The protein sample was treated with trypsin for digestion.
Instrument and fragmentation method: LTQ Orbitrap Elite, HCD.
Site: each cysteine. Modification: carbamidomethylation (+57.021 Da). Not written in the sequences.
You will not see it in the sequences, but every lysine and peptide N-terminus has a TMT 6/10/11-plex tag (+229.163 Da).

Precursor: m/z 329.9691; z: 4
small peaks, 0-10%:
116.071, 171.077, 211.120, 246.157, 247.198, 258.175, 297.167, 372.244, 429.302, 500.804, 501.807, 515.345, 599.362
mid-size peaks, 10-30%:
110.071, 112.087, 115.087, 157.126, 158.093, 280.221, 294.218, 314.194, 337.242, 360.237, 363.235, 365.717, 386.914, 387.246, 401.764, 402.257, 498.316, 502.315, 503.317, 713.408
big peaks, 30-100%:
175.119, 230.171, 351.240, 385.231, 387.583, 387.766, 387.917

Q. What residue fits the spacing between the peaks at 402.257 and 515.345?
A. It works out to 113.088, which fits leucine or isoleucine (L/I) (residue mass 113.084).

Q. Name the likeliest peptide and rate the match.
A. KNTLARR - 0.99

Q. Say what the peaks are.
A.
112.087 immonium R-NH3
158.093 y1-NH3
175.119 y1
230.171 intact tag
258.175 y4^2+
294.218 b1^2+
314.194 y2-NH3
351.240 b2^2+
365.717 y6^2+
385.231 y3-NH3
401.764 b3^2+
402.257 y3
498.316 y4-NH3
515.345 y4
599.362 y5-NH3
713.408 y6-NH3

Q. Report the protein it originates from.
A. Large ribosomal subunit protein eL19 (Rpl19, P84099), residues 65 to 71.

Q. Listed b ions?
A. b1, b2 and b3.

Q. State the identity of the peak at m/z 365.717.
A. That peak, m/z 365.717, is y6^2+: the last 6 residues (NTLARR), charge 2+.

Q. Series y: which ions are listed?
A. y1, y3, y4 and y6.